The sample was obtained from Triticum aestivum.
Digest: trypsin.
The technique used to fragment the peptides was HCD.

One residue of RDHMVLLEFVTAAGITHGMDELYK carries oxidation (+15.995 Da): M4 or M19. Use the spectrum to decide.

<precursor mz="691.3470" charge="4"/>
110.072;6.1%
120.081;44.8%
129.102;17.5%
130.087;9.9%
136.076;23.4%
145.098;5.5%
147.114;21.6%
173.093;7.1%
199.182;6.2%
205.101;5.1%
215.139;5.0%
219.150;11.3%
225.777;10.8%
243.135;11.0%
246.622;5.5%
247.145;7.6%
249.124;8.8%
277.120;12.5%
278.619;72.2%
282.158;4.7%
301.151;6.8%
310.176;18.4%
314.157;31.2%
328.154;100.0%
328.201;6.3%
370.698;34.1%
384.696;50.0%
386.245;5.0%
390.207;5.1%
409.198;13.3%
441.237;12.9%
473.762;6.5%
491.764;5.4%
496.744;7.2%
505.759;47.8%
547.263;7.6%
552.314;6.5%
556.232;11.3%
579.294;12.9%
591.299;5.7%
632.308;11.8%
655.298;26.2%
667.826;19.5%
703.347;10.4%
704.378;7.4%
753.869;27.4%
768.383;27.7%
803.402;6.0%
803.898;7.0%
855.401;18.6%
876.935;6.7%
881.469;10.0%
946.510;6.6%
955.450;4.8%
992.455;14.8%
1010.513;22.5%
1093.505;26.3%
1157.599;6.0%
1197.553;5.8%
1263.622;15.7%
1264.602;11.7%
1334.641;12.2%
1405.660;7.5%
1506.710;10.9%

For b4++ at 278.619, b5++ at 328.154 and b6++ at 384.696, M4 gives a match and placement on M19 gives none. The site is M4, and the peptide is written RDHM[Oxidation]VLLEFVTAAGITHGMDELYK.

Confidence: near certain, 99%
Fragment ions: 110.07 immonium H | 120.08 immonium F | 129.10 y1-H2O+ | 130.09 y1-NH3+ | 136.08 immonium Y | 145.10 int(TA-CO) | 147.11 y1+ | 173.09 int(TA) | 205.10 b3++ | 215.14 int(IT) | 219.15 int(FV-CO) | 243.14 int(LE) | 247.15 int(FV) | 249.12 int(EF-CO) | 277.12 int(EF) | 278.62 b4++ | 301.15 int(TAAG) | 310.18 y2+ | 328.15 b5++ | 384.70 b6++ | 409.20 b3+ | 441.24 b7++ | 505.76 b8++ | 556.23 b4+ | 579.29 b9++ | 591.30 b5-CH4SO+ | 632.31 y11++ | 655.30 b5+ | 667.83 y12++ | 703.35 y13++ | 753.87 y14++ | 768.38 b6+ | 803.40 y15++ | 803.90 y15++ M+1 | 855.40 y7+ | 876.94 y16++ | 881.47 b7+ | 946.51 b8-CH4SO+ | 992.46 y8+ | 1010.51 b8+ | 1093.51 y9+ | 1263.62 y11+ | 1334.64 y12+